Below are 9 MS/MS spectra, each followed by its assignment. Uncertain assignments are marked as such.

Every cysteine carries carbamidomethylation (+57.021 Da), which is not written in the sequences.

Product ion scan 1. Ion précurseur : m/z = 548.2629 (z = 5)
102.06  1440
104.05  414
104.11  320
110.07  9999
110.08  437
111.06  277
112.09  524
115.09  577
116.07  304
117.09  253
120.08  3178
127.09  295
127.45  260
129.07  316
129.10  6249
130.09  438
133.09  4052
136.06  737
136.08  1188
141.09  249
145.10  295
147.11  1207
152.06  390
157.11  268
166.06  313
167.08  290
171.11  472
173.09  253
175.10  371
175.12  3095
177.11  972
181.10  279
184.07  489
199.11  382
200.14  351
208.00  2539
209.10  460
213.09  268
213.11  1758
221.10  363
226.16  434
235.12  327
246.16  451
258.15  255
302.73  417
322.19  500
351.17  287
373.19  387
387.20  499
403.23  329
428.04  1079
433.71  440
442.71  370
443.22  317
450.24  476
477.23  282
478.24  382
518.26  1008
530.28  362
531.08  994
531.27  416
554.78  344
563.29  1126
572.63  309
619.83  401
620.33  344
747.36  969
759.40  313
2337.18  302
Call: S[Phospho]SAHEKETAPTAAHIGLAHTQDVER as its M+1 isotope
Probability: 25%
Not ruled out: SSAHEKET[Phospho]APTAAHIGLAHTQDVER as its M+1 isotope, probability 25%; SSAHEKETAPT[Phospho]AAHIGLAHTQDVER as its M+1 isotope, probability 20%; SS[Phospho]AHEKETAPTAAHIGLAHTQDVER as its M+1 isotope, probability 15%
Too few site-determining ions to place the modification firmly.
Species: Neurospora crassa; Observed mass: 2736.278 Da (M+1 peak)
Explained peaks, taking the likeliest candidate: y1 at 175.12, y3 at 403.23, y4 at 518.26, y6 at 747.36, y7(2+) at 442.71, y10(2+) at 563.29, y11(2+) at 619.83, y14(2+) at 759.40, y16(3+) at 572.63, y1-H2O at 157.11, y7-H2O(2+) at 433.71, y10-NH3(2+) at 554.78, AHI internal at 322.19, PTAAH internal at 478.24, immonium E at 102.06, immonium H at 110.07, immonium R-NH3 at 112.09

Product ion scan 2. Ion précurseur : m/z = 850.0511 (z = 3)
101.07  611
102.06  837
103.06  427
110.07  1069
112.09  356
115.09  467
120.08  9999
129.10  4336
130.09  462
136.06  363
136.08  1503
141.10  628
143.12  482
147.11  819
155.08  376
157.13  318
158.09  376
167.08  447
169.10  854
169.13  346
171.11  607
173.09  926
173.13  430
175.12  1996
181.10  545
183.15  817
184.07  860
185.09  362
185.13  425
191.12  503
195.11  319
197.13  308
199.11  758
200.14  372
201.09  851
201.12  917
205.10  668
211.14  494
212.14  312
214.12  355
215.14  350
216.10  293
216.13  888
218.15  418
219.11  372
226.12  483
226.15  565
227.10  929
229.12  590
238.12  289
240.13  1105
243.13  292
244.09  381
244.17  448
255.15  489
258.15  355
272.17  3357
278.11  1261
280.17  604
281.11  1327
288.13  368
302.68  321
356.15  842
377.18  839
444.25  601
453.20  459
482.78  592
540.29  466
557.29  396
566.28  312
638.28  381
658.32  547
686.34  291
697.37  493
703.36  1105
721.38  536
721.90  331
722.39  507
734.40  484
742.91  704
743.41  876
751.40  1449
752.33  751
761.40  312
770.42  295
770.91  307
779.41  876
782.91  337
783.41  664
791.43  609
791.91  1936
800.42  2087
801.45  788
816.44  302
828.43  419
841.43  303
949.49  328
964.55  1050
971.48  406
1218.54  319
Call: SKTPTLDNNLFGDDDIYNAT[Phospho]PR as its M+1 isotope
Probability: 30%
Observed mass: 2547.131 Da (M+1 peak)
Explained peaks: y1 at 175.12, y2 at 272.17, y5 at 638.28, b2 at 216.13, b5(2+) at 258.15, b7 at 743.41, b9 at 971.48, y1-NH3 at 158.09, y2-NH3 at 255.15, y5-H3PO4 at 540.29, y6-H3PO4 at 703.36, y7-H3PO4 at 816.44, y11-H3PO4 at 1218.54, b2-NH3 at 199.11, immonium R-NH3 at 112.09, immonium F at 120.08, immonium Y at 136.08

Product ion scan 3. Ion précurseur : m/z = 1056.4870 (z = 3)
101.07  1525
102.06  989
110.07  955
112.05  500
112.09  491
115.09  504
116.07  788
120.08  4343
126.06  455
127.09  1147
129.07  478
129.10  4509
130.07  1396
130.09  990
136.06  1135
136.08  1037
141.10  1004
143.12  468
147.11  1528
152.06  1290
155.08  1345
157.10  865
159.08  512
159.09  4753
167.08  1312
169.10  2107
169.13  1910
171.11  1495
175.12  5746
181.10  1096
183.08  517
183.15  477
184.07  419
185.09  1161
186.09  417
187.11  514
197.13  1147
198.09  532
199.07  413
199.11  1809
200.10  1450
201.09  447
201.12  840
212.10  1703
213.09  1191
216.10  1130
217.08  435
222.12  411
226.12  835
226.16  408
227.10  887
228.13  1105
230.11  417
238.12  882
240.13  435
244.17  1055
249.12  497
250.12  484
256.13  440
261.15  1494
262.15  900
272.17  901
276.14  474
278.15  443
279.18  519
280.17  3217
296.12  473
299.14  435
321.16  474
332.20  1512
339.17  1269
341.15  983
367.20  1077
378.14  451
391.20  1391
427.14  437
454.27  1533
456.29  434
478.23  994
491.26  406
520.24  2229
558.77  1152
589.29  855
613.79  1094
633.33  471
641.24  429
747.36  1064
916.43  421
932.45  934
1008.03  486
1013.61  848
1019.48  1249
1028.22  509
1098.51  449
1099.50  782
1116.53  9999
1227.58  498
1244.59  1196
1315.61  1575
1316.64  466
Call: ESPVT[Phospho]PVKVNFQSDGWAQPSNANIETDR as its M+1 isotope
Probability: 70%
Not ruled out: ES[Phospho]PVTPVKVNFQSDGWAQPSNANIETDR as its M+1 isotope, probability 10%; ESPVT[Phospho]PVKVN[Deamidated]FQSDGWAQPSNANIETDR, probability 5%
Species: Neurospora crassa; Observed mass: 3166.439 Da (M+1 peak)
Explained peaks, taking the likeliest candidate: y1 at 175.12, y3 at 391.20, y4 at 520.24, y5 at 633.33, y6 at 747.36, y8 at 932.45, y9 at 1019.48, y10 at 1116.53, y10(2+) at 558.77, y11 at 1244.59, b2 at 217.08, y10-H2O at 1098.51, y10-NH3 at 1099.50, y11-NH3 at 1227.58, y11-H2O(2+) at 613.79, b2-H2O at 199.07, b3-H2O at 296.12, a1 at 102.06, PSN internal at 299.14, PVT[Phospho] internal at 378.14, immonium Q at 101.07, immonium R-NH3 at 112.09, immonium F at 120.08, immonium W at 159.09

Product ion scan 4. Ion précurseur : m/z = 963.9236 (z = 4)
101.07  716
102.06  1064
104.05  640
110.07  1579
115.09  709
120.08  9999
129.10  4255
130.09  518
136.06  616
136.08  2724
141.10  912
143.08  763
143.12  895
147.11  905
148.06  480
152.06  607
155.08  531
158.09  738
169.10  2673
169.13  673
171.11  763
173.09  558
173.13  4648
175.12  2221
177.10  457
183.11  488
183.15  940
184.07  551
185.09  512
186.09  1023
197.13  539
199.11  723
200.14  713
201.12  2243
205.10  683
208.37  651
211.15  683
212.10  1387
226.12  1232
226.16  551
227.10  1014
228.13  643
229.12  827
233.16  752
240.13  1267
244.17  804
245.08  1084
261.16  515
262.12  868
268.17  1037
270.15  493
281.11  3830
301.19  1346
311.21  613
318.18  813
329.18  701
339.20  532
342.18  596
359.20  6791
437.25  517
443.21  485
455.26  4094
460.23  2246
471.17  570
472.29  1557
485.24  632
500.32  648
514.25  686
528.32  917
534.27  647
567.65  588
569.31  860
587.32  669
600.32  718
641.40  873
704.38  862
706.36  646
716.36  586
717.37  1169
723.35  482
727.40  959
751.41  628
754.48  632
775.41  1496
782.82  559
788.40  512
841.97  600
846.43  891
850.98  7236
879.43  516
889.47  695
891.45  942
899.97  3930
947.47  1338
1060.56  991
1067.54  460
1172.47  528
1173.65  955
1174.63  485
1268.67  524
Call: NAEGLPT[Phospho]TVDEVLAPAVPAGLEDGESDDEYEDIPSR as its M+2 isotope
Probability: 35%
Not ruled out: NAEGLPTTVDEVLAPAVPAGLEDGES[Phospho]DDEYEDIPSR as its M+2 isotope, probability 5%; NAEGLPTT[Phospho]VDEVLAPAVPAGLEDGESDDEYEDIPSR as its M+2 isotope, probability 5%
Too few site-determining ions to place the modification firmly.
Observed mass: 3851.665 Da (M+2 peak)
Explained peaks, taking the likeliest candidate: y1 at 175.12, y3 at 359.20, y4 at 472.29, y5 at 587.32, y6 at 716.36, y7 at 879.43, b2 at 186.09, b5 at 485.24, y3-NH3 at 342.18, y4-NH3 at 455.26, y4-NH3(2+) at 228.13, y5-H2O at 569.31, a2 at 158.09, immonium E at 102.06, immonium Y at 136.08

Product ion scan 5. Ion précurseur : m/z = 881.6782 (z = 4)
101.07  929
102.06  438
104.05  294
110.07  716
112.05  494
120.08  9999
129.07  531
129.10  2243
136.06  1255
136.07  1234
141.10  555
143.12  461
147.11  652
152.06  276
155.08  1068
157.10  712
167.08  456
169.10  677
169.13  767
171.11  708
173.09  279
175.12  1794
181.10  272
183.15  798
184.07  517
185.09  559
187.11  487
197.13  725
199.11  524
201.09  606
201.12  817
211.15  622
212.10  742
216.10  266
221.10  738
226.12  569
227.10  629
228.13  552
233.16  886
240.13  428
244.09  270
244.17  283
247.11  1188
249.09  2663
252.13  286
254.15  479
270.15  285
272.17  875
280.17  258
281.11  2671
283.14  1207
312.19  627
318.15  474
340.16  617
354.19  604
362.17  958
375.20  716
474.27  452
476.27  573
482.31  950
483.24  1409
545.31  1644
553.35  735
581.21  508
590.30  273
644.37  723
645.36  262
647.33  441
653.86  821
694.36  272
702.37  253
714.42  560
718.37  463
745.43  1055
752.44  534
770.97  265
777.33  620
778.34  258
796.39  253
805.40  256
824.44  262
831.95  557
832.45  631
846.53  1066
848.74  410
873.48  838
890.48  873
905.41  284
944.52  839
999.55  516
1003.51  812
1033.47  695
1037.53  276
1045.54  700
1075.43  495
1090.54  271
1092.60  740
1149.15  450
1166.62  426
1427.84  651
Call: RNT[Phospho]EPVQSTGPGQPGVQHAEQADIAQTVAVAER as its M+2 isotope
Probability: 90%
Bond coverage: 11 of 32; Species: Neurospora crassa; Observed mass: 3522.684 Da (M+2 peak)
Explained peaks: y1 at 175.12, y3 at 375.20, y4 at 474.27, y5 at 545.31, y6 at 644.37, y7 at 745.43, y8 at 873.48, y9 at 944.52, y20(2+) at 1045.54, b4 at 581.21, b6 at 777.33, b3-H3PO4 at 354.19, b4-H3PO4 at 483.24, immonium Q at 101.07, immonium E at 102.06, immonium H at 110.07

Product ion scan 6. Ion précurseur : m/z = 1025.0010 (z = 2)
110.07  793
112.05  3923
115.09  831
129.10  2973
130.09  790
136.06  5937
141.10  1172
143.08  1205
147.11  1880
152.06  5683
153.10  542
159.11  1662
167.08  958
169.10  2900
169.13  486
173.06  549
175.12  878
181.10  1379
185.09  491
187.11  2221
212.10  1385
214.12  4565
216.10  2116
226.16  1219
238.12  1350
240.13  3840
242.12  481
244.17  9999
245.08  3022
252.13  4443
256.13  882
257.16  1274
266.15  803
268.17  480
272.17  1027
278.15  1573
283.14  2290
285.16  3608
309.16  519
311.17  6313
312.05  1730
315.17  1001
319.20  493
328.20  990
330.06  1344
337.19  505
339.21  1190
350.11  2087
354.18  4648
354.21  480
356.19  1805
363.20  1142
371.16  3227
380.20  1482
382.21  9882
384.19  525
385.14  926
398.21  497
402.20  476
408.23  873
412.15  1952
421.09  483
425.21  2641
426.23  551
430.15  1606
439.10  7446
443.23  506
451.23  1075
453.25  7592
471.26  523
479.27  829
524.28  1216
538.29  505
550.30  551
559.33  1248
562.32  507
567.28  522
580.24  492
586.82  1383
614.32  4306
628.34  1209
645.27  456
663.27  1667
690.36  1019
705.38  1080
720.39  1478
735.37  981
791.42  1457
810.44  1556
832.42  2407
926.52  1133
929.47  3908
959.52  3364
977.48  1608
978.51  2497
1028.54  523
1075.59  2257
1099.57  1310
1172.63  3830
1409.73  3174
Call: AAAAASVPAAAAS[Phospho]PAAGTATATAK
Probability: 99%
Bond coverage: 11 of 23; Species: Neurospora crassa; Observed mass: 2047.987 Da
Explained peaks: y1 at 147.11, y3 at 319.20, y6 at 562.32, y8 at 720.39, y9 at 791.42, y11 at 959.52, b2 at 143.08, b3 at 214.12, b4 at 285.16, b5 at 356.19, b6 at 443.23, y1-H2O at 129.10, y1-NH3 at 130.09, y12-H3PO4 at 1028.54, y13-H3PO4 at 1099.57, y13-H3PO4(2+) at 550.30, y17-H3PO4 at 1409.73, y17-H3PO4(2+) at 705.38, b6-H2O at 425.21, b7-H2O at 524.28, a2 at 115.09, a4 at 257.16, a5 at 328.20

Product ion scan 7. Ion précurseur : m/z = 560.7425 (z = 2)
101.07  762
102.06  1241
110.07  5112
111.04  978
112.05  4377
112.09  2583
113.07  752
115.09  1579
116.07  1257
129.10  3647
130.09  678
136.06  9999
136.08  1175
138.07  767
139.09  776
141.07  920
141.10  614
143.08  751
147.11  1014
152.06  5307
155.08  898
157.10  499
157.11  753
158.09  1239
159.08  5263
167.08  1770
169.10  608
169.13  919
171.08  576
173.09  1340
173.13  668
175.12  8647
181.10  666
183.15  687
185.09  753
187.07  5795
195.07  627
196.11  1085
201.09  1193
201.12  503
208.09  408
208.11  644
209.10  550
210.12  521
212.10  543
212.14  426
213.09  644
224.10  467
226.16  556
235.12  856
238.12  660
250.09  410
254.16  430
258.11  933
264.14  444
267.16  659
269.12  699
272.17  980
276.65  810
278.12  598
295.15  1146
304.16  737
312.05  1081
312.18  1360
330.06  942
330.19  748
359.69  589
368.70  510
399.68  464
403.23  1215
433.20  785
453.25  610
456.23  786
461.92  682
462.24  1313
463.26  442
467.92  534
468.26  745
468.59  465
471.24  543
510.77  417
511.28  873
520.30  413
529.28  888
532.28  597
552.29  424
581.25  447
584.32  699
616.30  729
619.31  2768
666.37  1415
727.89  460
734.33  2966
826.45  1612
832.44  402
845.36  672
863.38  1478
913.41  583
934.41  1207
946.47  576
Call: DAAEDSEVER
Probability: 99%
Bond coverage: 8 of 9; Species: Neurospora crassa; Observed mass: 1119.470 Da
Explained peaks: y1 at 175.12, y2 at 304.16, y3 at 403.23, y4 at 532.28, y5 at 619.31, y6 at 734.33, y7 at 863.38, y8 at 934.41, b2 at 187.07, b3 at 258.11, y1-H2O at 157.11, y1-NH3 at 158.09, y7-H2O at 845.36, a2 at 159.08, immonium E at 102.06, immonium R-NH3 at 112.09

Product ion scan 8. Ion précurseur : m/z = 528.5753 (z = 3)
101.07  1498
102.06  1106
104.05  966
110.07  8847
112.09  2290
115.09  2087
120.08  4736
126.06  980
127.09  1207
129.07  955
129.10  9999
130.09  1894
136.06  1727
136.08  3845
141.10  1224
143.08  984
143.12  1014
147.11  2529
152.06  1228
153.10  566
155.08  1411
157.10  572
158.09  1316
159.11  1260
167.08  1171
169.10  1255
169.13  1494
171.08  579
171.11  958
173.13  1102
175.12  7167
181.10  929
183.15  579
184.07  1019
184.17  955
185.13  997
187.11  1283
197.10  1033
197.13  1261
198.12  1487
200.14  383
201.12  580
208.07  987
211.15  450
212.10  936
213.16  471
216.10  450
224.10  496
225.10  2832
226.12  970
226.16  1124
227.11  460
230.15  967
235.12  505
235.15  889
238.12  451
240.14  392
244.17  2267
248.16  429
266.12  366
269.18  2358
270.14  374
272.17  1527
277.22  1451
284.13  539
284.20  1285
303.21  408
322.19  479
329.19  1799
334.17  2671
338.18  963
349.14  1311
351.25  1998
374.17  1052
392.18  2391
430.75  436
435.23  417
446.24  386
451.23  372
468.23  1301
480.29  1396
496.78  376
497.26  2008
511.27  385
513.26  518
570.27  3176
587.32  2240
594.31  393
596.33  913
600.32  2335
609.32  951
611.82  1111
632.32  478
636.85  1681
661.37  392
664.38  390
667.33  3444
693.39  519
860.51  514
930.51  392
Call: unidentified
Observed mass: 1582.704 Da

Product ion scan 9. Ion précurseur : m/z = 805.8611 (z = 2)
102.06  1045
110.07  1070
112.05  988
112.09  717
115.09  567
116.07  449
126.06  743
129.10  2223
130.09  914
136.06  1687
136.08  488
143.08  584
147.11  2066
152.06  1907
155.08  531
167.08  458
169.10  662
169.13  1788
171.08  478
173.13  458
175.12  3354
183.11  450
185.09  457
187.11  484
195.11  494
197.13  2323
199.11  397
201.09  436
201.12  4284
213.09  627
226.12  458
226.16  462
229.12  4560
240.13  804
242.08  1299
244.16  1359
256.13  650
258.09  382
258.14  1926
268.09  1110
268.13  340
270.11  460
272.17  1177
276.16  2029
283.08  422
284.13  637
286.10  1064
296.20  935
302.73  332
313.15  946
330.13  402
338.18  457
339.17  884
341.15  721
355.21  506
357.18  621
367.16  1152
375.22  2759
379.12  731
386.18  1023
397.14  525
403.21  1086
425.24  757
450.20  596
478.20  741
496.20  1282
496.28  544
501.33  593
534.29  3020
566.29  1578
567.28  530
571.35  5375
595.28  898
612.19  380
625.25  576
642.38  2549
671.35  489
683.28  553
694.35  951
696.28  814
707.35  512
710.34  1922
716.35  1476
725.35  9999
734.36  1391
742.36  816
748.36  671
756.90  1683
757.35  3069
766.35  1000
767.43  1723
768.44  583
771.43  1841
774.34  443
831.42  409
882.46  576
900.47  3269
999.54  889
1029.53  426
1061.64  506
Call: VETS[Phospho]DVEEAPVVEK
Probability: 55%
Not ruled out: VET[Phospho]SDVEEAPVVEK, probability 45%
Too few site-determining ions to place the modification firmly.
Species: Neurospora crassa; Observed mass: 1609.708 Da
Explained peaks, taking the likeliest candidate: y1 at 147.11, y2 at 276.16, y3 at 375.22, y5 at 571.35, y6 at 642.38, y7 at 771.43, y8 at 900.47, y9 at 999.54, b2 at 229.12, b5 at 612.19, y1-H2O at 129.10, y1-NH3 at 130.09, y2-H2O at 258.14, y8-H2O at 882.46, y13-H3PO4(2+) at 707.35, a2 at 201.12, PVV internal at 296.20, EEA internal at 330.13, PVVE internal at 425.24, immonium E at 102.06

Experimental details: The material is from Neurospora crassa. The digest was prepared with trypsin. Source instrument: Q Exactive.